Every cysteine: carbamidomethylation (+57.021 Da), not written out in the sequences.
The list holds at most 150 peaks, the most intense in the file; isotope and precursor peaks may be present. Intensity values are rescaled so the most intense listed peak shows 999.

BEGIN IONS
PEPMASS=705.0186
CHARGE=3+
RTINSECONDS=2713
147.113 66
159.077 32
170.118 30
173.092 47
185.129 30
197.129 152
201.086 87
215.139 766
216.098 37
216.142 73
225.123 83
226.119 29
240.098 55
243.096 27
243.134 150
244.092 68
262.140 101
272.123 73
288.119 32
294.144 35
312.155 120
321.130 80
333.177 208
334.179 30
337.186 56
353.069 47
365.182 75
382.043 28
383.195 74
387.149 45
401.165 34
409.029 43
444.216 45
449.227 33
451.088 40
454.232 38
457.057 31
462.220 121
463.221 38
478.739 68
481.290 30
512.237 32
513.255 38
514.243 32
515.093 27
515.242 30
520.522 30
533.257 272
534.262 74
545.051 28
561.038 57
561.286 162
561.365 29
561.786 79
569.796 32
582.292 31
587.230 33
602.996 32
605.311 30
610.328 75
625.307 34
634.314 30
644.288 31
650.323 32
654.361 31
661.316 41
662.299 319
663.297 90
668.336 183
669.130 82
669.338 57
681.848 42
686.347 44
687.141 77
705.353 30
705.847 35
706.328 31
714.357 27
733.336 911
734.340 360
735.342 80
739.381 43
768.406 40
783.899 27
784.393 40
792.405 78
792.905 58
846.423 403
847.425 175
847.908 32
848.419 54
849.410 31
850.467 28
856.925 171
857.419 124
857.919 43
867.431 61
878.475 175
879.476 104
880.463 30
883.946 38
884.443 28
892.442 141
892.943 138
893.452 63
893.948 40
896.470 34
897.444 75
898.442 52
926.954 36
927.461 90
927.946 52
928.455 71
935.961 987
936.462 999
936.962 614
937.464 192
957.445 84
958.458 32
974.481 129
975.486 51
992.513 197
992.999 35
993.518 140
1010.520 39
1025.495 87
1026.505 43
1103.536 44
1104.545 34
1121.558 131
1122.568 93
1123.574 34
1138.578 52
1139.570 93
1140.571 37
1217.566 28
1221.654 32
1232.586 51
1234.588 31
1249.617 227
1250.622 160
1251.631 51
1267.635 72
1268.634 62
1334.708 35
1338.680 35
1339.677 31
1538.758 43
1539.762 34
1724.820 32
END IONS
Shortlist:
  ELSAERPLNEQIAEAEADK (very high)
Mods: none
Precursor error: +0.2 ppm
Matched intensity: 78%
Bonds covered: 17 of 18
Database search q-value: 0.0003
Stretches of unproven order: P7-L8
Interpreted peaks: 147.11 [y1], 262.14 [y2], 333.18 [y3], 462.22 [y4], 533.26 [y5], 662.30 [y6], 733.34 [y7], 846.42 [y8], 974.48 [y9], 1217.57 [y11], 714.36 [y13^2], 792.41 [y14^2], 856.93 [y15^2], 892.44 [y16^2], 935.96 [y17^2], 992.51 [y18^2], 243.13 [b2], 686.35 [b6], 1010.52 [b9], 1139.57 [b10], 1267.64 [b11], 634.31 [b11^2], 644.29 [y6-H2O], 957.45 [y9-NH3], 478.74 [y9-H2O^2], 783.90 [y14-NH3^2], 926.95 [y17-H2O^2], 225.12 [b2-H2O], 312.16 [b3-H2O], 383.20 [b4-H2O], 512.24 [b5-H2O], 668.34 [b6-H2O], 878.48 [b8-H2O], 1121.56 [b10-H2O], 561.29 [b10-H2O^2], 1249.62 [b11-H2O], 625.31 [b11-H2O^2], 681.85 [b12-H2O^2], 215.14 [a2], 159.08 [int(SA)], 173.09 [int(AE-CO)], 185.13 [int(IA)], 201.09 [int(AE)], 216.10 [int(NE-CO)], 244.09 [int(NE)], 272.12 [int(AEA)], 288.12 [int(SAE)], 387.15 [int(AEAD)], 401.17 [int(AEAE)], 454.23 [int(PLNE)], 481.29 [int(RPLN)], 582.29 [int(PLNEQ)], 216.14 [a2+i], 334.18 [y3+i], 463.22 [y4+i], 534.26 [y5+i], 561.79 [b10-H2O^2+i], 663.30 [y6+i], 669.34 [b6-H2O+i], 734.34 [y7+i], 735.34 [y7+2i], 792.91 [y14^2+i], 847.43 [y8+i], 857.42 [y15^2+i], 857.92 [y15^2+2i], 879.48 [b8-H2O+i], 892.94 [y16^2+i], 893.45 [y16^2+2i], 893.95 [y16^2+3i], 936.46 [y17^2+i], 936.96 [y17^2+2i], 937.46 [y17^2+3i], 975.49 [y9+i], 1122.57 [b10-H2O+i], 1123.57 [b10-H2O+2i], 1140.57 [b10+i], 1250.62 [b11-H2O+i], 1251.63 [b11-H2O+2i], 1268.63 [b11+i]

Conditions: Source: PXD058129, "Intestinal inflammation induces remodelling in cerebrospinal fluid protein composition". Sample organism: Mus musculus. Experimental condition: material: cerebrospinal fluid; extract: ENRICH-iST bead enrichment. Proteins were proteolysed with trypsin. Measured on Q Exactive.